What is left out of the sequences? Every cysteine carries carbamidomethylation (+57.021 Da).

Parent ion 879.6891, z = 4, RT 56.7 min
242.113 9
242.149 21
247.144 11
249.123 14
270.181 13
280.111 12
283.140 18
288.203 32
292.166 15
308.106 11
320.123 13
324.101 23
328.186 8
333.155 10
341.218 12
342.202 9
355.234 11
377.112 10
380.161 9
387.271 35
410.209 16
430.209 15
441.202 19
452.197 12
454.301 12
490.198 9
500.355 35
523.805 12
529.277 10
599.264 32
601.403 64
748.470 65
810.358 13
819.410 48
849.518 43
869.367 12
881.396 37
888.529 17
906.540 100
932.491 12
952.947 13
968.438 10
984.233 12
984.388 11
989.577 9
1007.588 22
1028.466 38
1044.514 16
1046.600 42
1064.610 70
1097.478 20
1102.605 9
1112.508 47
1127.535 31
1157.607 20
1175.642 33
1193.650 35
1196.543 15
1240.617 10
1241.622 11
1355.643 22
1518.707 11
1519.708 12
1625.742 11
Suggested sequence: KYCFPNAFVLDYKEEFGDVEGTGTFTLVLR, 99%
Mods: only the fixed ones
Monoisotopic mass: 3514.7119 Da
Matched intensity: 77%
Backbone bonds with an ion: 22 of 29
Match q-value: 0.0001
From protein: Membrane-associated protease 1 (RIL182_02785, C7GEE9)
Residues: 95-124
Species: Roseburia intestinalis
Neutral mass: 3514.727 Da
Order taken from the database: K1-Y2, P5-N6, K13-E15, F16-D18, L29-R30
Matched peaks:
288.20	y2
387.27	y3
500.36	y4
601.40	y5
748.47	y6
849.52	y7
906.54	y8
1007.59	y9
1064.61	y10
1193.65	y11
292.17	b2
452.20	b3
599.26	b4
810.36	b6
881.40	b7
441.20	b7²⁺
1028.47	b8
1127.54	b9
1240.62	b10
1355.64	b11
1518.71	b12
952.95	b15²⁺
1112.51	b18²⁺
888.53	y8-H2O
989.58	y9-H2O
1046.60	y10-H2O
523.81	y10-H2O²⁺
1175.64	y11-H2O
247.14	int. FV
249.12	int. TF
280.11	int. CF-CO
283.14	int. PNA
308.11	int. CF
320.12	int. FGD
324.10	int. YC
328.19	int. VLD
333.16	int. NAF
430.21	int. FPNA
529.28	int. PNAFV
1241.62	b10 13C
1519.71	b12 13C

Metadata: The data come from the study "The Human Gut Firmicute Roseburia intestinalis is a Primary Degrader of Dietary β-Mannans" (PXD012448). The sample was prepared from Roseburia intestinalis L1-82. Experimental condition: strain: L1-82; genome: PRJNA30005; medium: YCFA with 0.5% glucose; time: mid-exponential phase. Peptides were generated by digestion with trypsin. MS/MS on Q Exactive, fragmentation by HCD.